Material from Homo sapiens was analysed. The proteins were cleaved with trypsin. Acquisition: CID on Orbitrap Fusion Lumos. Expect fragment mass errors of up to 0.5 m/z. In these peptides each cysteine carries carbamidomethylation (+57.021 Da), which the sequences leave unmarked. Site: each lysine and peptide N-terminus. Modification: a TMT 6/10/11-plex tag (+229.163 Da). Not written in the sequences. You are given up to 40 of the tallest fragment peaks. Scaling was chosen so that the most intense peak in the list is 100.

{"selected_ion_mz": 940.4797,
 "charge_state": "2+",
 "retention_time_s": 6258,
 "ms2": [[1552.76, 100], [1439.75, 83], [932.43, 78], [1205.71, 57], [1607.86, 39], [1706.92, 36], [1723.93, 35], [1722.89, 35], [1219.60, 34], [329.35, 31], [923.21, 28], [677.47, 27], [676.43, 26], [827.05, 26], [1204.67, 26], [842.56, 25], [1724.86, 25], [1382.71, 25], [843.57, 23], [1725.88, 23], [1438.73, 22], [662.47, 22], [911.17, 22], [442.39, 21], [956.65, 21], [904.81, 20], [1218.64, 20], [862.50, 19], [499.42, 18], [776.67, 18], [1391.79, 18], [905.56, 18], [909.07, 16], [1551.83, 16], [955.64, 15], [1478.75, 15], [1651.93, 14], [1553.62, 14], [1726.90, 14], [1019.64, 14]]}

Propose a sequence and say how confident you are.
1. VLGYNQNGEWSEVR - 99%

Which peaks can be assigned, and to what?
parent-NH3++ 932.43, b1+ 329.35, y5+ 676.43, b9+ 1204.67, y12+ 1438.73, b4+ 662.47, b2+ 442.39, y10+ 1218.64, y7+ 862.50, b3+ 499.42, y13++ or b5+ 776.67, y13+ 1551.83

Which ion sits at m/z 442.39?
m/z 442.39 corresponds to b2+, i.e. the first 2 residues (VL), charge 1+.